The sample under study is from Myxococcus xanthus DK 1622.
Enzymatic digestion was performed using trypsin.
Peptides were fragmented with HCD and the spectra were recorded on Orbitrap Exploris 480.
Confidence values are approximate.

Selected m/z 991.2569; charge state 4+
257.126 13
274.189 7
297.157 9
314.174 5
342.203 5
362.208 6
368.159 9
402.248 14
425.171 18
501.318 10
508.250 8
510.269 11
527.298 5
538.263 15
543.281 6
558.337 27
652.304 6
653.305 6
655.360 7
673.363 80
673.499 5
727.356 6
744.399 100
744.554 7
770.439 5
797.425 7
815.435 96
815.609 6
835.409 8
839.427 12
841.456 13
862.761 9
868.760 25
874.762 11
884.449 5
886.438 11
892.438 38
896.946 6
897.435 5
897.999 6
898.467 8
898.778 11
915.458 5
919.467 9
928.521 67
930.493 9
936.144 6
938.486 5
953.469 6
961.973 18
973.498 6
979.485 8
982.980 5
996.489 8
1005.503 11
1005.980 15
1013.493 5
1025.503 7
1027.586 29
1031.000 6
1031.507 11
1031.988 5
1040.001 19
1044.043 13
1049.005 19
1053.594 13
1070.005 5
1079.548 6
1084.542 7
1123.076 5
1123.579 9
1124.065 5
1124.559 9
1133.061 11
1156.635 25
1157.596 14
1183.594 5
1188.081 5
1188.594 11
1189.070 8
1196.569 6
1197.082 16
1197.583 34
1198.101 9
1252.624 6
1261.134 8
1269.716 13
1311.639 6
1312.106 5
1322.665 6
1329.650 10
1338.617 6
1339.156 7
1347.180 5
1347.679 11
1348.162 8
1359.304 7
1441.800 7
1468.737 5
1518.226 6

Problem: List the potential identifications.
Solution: QQQGIDGPLFLGMDTHALSSPAQQTALEVLAAN(+0.98)GVQVR - very high, 99%

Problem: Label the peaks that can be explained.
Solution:
257.13: b2
274.19: y2
297.16: int. PAQ
314.17: int. ALE
342.20: int. LEV
368.16: b3-NH3
402.25: y3
425.17: b4-NH3
501.32: y4
538.26: b5-NH3
558.34: y5
652.30: b6-H2O
673.36: y6
744.40: y7
815.44: y8
919.47: b9-H2O
928.52: y9
953.47: b18-NH3^2
961.97: b18^2
996.49: b19-H2O^2
1005.50: b19^2
1027.59: y10
1040.00: b20-H2O^2
1049.01: b20^2
1084.54: b10
1124.07: b22-H2O^2
1124.56: b22-NH3^2
1133.06: b22^2
1156.64: y11
1188.08: b23-H2O^2
1197.08: b23^2
1197.58: b23^2 isotope
1261.13: b24^2
1269.72: y12
1311.64: b25^2
1338.62: b26-NH3^2
1441.80: y14

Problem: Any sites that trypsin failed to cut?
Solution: No.

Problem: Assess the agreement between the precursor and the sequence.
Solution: The theoretical value, m/z 991.2574, yields a relative error of -0.5 ppm.

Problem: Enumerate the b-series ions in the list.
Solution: b2, b10, b18, b19, b20, b22, b23, b24 and b25.

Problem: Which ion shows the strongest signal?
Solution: Peak at m/z 744.399, assigned y7: the last 7 residues (ANGVQVR), charge 1+.